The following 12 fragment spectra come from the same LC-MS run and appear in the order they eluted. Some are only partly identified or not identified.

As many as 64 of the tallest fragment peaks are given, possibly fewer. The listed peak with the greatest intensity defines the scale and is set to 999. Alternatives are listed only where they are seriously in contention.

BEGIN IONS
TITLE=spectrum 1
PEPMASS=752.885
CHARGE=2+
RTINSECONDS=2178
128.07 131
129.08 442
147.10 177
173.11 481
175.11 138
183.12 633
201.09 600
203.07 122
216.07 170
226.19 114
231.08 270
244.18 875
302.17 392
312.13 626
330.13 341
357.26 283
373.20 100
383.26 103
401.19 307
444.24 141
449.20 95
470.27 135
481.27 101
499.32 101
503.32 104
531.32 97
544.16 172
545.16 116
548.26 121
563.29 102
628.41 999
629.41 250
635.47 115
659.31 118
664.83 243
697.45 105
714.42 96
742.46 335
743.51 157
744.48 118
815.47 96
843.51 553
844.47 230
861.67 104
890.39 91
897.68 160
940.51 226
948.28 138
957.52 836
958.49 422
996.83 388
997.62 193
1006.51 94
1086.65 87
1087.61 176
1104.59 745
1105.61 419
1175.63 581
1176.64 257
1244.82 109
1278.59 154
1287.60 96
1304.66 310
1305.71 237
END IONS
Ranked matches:
#1 VTEAFNTNPSSLPK, confident
Peak identities:
| m/z | ion |
|---|---|
| 129.08 | y1-H2O |
| 147.10 | y1 |
| 173.11 | a2 |
| 183.12 | b2-H2O |
| 201.09 | b2 |
| 226.19 | y2-H2O |
| 244.18 | y2 |
| 302.17 | a3 |
| 312.13 | b3-H2O |
| 330.13 | b3 |
| 357.26 | y3 |
| 373.20 | a4 |
| 383.26 | b4-H2O |
| 401.19 | b4 |
| 444.24 | y4 |
| 531.32 | y5 |
| 548.26 | b5 |
| 628.41 | y6 |
| 629.41 | y6 13C |
| 742.46 | y7 |
| 743.51 | y7 13C |
| 843.51 | y8 |
| 844.47 | y8 13C |
| 940.51 | y9-NH3 |
| 957.52 | y9 |
| 958.49 | y9 13C |
| 1104.59 | y10 |
| 1105.61 | y10 13C |
| 1175.63 | y11 |
| 1176.64 | y11 13C |
| 1287.60 | y12-NH3 |
| 1304.66 | y12 |
| 1305.71 | y12 13C |

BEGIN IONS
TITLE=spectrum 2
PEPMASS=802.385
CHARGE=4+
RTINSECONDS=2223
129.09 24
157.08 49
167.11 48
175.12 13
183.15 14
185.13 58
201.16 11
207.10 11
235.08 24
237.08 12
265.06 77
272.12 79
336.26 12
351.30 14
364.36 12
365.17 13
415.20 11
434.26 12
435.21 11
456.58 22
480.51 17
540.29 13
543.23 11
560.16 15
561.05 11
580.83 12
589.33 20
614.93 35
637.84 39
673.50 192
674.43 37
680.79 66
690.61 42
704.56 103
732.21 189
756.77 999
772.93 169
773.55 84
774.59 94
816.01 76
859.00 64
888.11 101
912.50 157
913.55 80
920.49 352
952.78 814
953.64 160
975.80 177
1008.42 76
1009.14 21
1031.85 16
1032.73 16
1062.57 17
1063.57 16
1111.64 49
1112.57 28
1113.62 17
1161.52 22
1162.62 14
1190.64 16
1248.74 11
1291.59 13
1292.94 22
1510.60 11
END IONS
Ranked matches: not identified

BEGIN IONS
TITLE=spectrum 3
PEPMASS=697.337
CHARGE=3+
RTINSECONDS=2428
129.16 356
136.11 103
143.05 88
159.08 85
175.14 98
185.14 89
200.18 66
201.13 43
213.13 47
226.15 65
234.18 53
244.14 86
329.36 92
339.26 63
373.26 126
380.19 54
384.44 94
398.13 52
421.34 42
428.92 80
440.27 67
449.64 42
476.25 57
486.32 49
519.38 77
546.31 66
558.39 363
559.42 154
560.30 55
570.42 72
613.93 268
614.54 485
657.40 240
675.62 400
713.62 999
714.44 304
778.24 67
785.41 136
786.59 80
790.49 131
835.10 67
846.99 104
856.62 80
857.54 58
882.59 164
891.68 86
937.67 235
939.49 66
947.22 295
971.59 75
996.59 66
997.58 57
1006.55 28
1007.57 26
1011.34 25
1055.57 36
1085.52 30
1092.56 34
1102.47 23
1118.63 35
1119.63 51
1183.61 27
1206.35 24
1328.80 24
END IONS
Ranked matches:
#1 KQIEDMEPAPSSSSAARER isolated at M+1, possible
Peak identities:
| m/z | ion |
|---|---|
| 129.16 | b2²⁺ |
| 175.14 | y1 |
| 373.26 | b6²⁺ |
| 428.92 | b7-H2O²⁺ |
| 486.32 | b8²⁺ |
| 570.42 | b10²⁺ |
| 613.93 | b11²⁺ |
| 657.40 | b12²⁺ |
| 971.59 | b8 |
| 1118.63 | y11 |

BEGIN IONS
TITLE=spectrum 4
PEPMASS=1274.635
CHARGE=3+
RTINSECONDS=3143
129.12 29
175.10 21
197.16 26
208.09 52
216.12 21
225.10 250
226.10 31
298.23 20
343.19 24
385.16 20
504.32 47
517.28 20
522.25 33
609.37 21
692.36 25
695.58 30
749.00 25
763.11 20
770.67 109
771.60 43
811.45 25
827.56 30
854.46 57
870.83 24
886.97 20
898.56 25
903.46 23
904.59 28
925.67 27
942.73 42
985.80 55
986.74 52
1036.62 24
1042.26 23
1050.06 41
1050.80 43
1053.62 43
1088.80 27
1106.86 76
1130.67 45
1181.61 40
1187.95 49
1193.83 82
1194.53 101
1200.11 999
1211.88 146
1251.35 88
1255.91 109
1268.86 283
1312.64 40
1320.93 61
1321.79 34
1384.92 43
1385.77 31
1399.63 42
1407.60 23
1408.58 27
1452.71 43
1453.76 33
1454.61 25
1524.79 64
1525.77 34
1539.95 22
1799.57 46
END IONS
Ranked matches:
#1 SHPSLSTTNQQMSPIIQSGSSKPSPIYISSYSSPAR isolated at M+1, probable
Peak identities:
| m/z | ion |
|---|---|
| 175.10 | y1 |
| 197.16 | a2 |
| 225.10 | b2 |
| 343.19 | y3 |
| 504.32 | b5-H2O |
| 517.28 | y5 |
| 522.25 | b5 |
| 609.37 | b6 |
| 692.36 | b7-H2O |
| 749.00 | b14²⁺ |
| 811.45 | b8 |
| 854.46 | y8 |
| 942.73 | y18²⁺ |
| 1050.06 | y20²⁺ |
| 1053.62 | b10 |
| 1106.86 | y21²⁺ |
| 1130.67 | y10 |
| 1181.61 | b11 |
| 1193.83 | y34-H2O³⁺ |
| 1211.88 | y23²⁺ |
| 1312.64 | b12 |
| 1320.93 | y25²⁺ |
| 1384.92 | y26²⁺ |
| 1399.63 | b13 |
| 1524.79 | y14 |
| 1525.77 | y14 13C |

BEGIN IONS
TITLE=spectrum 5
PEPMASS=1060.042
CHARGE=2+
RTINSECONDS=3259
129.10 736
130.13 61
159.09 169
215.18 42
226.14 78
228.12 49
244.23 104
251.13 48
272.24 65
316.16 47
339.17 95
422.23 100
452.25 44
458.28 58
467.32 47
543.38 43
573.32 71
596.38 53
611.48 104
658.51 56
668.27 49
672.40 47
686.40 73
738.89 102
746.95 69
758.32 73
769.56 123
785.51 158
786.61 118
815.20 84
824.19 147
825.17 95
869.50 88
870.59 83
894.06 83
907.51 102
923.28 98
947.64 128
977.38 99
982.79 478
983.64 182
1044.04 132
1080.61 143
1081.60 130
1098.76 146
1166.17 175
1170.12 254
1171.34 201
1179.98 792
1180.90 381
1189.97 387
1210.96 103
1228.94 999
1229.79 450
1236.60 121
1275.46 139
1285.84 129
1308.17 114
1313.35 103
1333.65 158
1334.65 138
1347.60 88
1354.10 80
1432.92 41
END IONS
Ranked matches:
#1 LTDDKLVPDDDYWGKIPK isolated at M+1, probable
Peak identities:
| m/z | ion |
|---|---|
| 129.10 | y1-H2O |
| 159.09 | immonium W |
| 215.18 | b2 |
| 226.14 | y2-H2O |
| 244.23 | y2 |
| 339.17 | y3-H2O |
| 467.32 | y4-H2O |
| 573.32 | b5 |
| 668.27 | b6-H2O |
| 686.40 | b6 |
| 785.51 | b7 |
| 1236.60 | y10 |
| 1333.65 | y11 |
| 1334.65 | y11 13C |
| 1432.92 | y12 |

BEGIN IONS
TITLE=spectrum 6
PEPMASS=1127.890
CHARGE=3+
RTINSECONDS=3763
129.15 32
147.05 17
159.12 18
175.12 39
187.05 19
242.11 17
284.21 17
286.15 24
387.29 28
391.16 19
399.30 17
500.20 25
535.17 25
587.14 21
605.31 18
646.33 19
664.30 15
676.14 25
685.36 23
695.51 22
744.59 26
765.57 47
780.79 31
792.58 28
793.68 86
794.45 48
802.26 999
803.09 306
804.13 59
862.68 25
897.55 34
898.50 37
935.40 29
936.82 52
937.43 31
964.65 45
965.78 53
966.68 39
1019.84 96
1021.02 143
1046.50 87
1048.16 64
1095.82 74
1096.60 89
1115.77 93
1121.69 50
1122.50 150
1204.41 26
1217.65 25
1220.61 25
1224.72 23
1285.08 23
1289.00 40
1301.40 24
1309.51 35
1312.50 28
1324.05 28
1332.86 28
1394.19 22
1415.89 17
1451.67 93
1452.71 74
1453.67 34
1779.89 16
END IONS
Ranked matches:
#1 SSSEITLSECDVEEPGDPRGTRHPGVLPLFR isolated at M+1, unlikely
Peak identities:
| m/z | ion |
|---|---|
| 147.05 | a2 |
| 391.16 | b4 |
| 605.31 | b6 |
| 744.59 | y6 |
| 802.26 | y14²⁺ |
| 898.50 | y8 |
| 936.82 | y17²⁺ |
| 1095.82 | b21²⁺ |
| 1121.69 | precursor-H2O³⁺ |

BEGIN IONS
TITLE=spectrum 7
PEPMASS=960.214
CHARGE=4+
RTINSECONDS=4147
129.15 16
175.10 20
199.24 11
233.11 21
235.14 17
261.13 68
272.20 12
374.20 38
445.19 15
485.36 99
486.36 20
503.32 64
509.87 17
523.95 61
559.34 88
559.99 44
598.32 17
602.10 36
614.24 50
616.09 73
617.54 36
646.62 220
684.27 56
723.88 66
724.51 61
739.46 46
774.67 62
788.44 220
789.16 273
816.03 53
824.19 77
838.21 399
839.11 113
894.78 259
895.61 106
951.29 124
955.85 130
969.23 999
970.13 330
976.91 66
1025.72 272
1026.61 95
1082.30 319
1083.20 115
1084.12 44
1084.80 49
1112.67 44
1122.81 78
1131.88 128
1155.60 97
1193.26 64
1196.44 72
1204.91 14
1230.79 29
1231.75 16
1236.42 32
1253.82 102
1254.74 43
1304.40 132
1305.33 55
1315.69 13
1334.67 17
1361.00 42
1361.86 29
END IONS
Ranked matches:
#1 MEIVDHALHALTDEVIIPHSGWEREPN[Deamidated]EDCKPR, possible
#2 MEIVDHALHALTDEVIIPHSGWER[Deamidated]EPNEDCKPR, unlikely
Peak identities, taking the likeliest candidate:
| m/z | ion |
|---|---|
| 175.10 | y1 |
| 233.11 | a2 |
| 261.13 | b2 |
| 272.20 | y2 |
| 374.20 | b3 |
| 485.36 | y4-H2O |
| 486.36 | y4-H2O 13C |
| 503.32 | y4 |
| 523.95 | b9²⁺ |
| 559.34 | b10²⁺ |
| 616.09 | b11²⁺ |
| 646.62 | y16³⁺ |
| 723.88 | b13²⁺ |
| 788.44 | b14²⁺ |
| 838.21 | b15²⁺ |
| 894.78 | b16²⁺ |
| 951.29 | b17²⁺ |
| 955.85 | precursor-H2O⁴⁺ |
| 969.23 | y16²⁺ |
| 1082.30 | y18²⁺ |
| 1155.60 | y30³⁺ |
| 1196.44 | y20²⁺ |
| 1236.42 | y32³⁺ |
| 1253.82 | y21²⁺ |
| 1304.40 | y22²⁺ |
| 1361.00 | y23²⁺ |

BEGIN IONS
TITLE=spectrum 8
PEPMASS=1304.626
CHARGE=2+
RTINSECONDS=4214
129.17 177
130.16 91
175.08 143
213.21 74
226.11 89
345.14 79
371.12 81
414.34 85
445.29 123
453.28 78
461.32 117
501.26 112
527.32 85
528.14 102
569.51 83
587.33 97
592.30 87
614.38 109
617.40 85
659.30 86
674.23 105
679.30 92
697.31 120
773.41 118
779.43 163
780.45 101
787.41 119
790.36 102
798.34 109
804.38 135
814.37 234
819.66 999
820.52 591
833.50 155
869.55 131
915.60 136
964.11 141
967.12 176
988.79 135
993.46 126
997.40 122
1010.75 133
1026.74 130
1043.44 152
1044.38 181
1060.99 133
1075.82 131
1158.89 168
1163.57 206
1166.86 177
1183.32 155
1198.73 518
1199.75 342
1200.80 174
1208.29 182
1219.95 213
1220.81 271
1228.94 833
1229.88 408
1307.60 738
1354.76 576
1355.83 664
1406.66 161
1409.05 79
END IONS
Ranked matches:
#1 VSTTENSLVALSVPAEDDTCN[Deamidated]SQVK, possible
#2 VSTTENSLVALSVPAEDDTCNSQ[Deamidated]VK, unlikely
Peak identities, taking the likeliest candidate:
| m/z | ion |
|---|---|
| 129.17 | y1-H2O |
| 371.12 | b4-H2O |
| 461.32 | y4 |
| 614.38 | b6-H2O |
| 679.30 | y6 |
| 804.38 | a8 |
| 814.37 | b8-H2O |
| 993.46 | y9-NH3 |
| 1307.60 | y12 |
| 1406.66 | y13 |

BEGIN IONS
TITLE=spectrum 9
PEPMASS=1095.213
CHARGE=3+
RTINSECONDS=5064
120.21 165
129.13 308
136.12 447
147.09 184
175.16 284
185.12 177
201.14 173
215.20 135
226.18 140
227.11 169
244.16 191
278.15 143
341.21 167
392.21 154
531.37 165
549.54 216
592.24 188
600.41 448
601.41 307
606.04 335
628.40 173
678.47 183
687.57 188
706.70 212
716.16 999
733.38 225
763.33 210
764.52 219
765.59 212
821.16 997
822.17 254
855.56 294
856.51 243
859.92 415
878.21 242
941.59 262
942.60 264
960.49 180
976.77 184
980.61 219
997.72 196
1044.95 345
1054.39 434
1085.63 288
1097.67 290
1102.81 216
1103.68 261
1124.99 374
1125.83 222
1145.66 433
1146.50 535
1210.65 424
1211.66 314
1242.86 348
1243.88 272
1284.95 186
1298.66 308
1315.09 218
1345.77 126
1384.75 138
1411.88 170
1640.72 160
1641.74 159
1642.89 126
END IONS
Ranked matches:
#1 TLSALRSPDVGLYGVIPECGETYQSDLAEAK isolated at M+1, probable
Peak identities:
| m/z | ion |
|---|---|
| 129.13 | y1-H2O |
| 136.12 | immonium Y |
| 147.09 | y1 |
| 201.14 | y2-NH3 |
| 215.20 | b2 |
| 531.37 | y5 |
| 549.54 | b11²⁺ |
| 606.04 | b12²⁺ |
| 687.57 | b13²⁺ |
| 716.16 | b14²⁺ |
| 733.38 | y7 |
| 821.16 | y15²⁺ |
| 941.59 | b9 |
| 1097.67 | b11 |
| 1210.65 | b12 |
| 1345.77 | a13 |
| 1640.72 | y15 |
| 1641.74 | y15 13C |

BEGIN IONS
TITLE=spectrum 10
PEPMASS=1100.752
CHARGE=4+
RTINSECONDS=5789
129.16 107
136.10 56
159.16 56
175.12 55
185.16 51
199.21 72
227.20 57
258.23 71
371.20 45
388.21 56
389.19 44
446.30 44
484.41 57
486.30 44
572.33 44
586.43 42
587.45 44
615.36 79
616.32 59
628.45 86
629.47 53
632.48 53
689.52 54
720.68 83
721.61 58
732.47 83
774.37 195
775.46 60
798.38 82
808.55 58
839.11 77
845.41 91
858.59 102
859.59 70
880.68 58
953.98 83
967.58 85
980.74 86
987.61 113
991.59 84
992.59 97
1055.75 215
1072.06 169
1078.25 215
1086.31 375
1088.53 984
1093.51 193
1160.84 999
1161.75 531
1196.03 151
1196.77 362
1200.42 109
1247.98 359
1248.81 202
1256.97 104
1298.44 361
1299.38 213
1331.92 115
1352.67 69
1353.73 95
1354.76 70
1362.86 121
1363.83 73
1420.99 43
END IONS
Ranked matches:
#1 LLKEMGWQ[Deamidated]EDSENDETCAPLTEDEMREFQVISEQLQK, possible
#2 LLKEMGWQEDSENDETCAPLTEDEMREFQ[Deamidated]VISEQLQK, unlikely
#3 LLKEMGWQEDSEN[Deamidated]DETCAPLTEDEMREFQVISEQLQK, unlikely
#4 LLKEMGWQEDSENDETCAPLTEDEMREFQVISEQLQ[Deamidated]K, unlikely
Peak identities, taking the likeliest candidate:
| m/z | ion |
|---|---|
| 129.16 | y1-H2O |
| 159.16 | immonium W |
| 199.21 | a2 |
| 227.20 | b2 |
| 258.23 | y2-NH3 |
| 388.21 | y3 |
| 484.41 | b4 |
| 587.45 | a5 |
| 615.36 | b5 |
| 628.45 | y5-NH3 |
| 732.47 | y6 |
| 774.37 | y19³⁺ |
| 839.11 | b14²⁺ |
| 845.41 | y7 |
| 858.59 | b7 |
| 859.59 | b7 13C |
| 953.98 | b16²⁺ |
| 987.61 | b8 |
| 1055.75 | y17²⁺ or y9-NH3 |
| 1088.53 | a9 |
| 1160.84 | y19²⁺ |
| 1196.03 | y20²⁺ |
| 1247.98 | y21²⁺ |
| 1256.97 | y32-H2O³⁺ or y32-NH3³⁺ |
| 1298.44 | y22²⁺ |
| 1353.73 | y23-H2O²⁺ |
| 1362.86 | y23²⁺ |

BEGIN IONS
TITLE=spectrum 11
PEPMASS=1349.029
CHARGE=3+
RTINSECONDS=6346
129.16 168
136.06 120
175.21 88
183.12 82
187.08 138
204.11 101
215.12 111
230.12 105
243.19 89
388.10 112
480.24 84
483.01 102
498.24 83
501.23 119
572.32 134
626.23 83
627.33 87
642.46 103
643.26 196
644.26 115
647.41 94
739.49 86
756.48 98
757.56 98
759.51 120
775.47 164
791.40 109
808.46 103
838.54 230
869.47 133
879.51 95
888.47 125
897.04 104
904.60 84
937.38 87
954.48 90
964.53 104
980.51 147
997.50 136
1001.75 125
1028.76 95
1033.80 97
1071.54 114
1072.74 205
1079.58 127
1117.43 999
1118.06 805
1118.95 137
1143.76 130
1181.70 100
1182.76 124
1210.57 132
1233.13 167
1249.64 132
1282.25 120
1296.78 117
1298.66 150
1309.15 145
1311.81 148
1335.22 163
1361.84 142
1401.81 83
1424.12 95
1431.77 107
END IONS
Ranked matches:
#1 TGVACSVSQAQKDELILEGNDIELVSNSAALIQQATTVK isolated at M+1, possible
#2 TGVACSVSQAQ[Deamidated]KDELILEGNDIELVSNSAALIQQATTVK, unlikely
#3 TGVACSVSQAQKDELILEGN[Deamidated]DIELVSNSAALIQQATTVK, unlikely
#4 TGVACSVSQ[Deamidated]AQKDELILEGNDIELVSNSAALIQQATTVK, unlikely
Peak identities, taking the likeliest candidate:
| m/z | ion |
|---|---|
| 129.16 | y1-H2O |
| 647.41 | y6 |
| 759.51 | b15²⁺ |
| 775.47 | y7 |
| 888.47 | y8 |
| 904.60 | b10 |
| 1001.75 | y9 |
| 1072.74 | y10 |
| 1143.76 | y11 |
| 1311.81 | y25-H2O²⁺ |
| 1431.77 | y14 |

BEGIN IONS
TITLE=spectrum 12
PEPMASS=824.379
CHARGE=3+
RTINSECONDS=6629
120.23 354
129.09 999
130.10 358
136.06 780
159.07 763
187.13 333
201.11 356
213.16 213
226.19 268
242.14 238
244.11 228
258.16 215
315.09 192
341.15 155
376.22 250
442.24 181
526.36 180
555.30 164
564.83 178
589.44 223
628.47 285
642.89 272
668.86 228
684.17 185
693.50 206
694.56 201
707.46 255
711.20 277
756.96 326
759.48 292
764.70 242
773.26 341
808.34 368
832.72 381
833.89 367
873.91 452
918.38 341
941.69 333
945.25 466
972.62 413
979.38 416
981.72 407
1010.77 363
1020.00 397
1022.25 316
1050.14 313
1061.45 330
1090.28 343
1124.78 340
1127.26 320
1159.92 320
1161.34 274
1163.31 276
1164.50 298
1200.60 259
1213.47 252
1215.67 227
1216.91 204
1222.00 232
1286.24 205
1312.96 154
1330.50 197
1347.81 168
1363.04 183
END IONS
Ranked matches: no confident match

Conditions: Sample source (organism): Mus musculus. Recorded for this sample: strain: TX1072 female embryonic stem cell line or derived clone; material: embryonic stem cell nuclear extract; extract: anti-FLAG immunoprecipitation, on-bead digest. Digestion: trypsin. The mass spectrometer used was Orbitrap Fusion, with HCD as the fragmentation method. Fragments were measured at unit resolution, so match them within 0.5 m/z.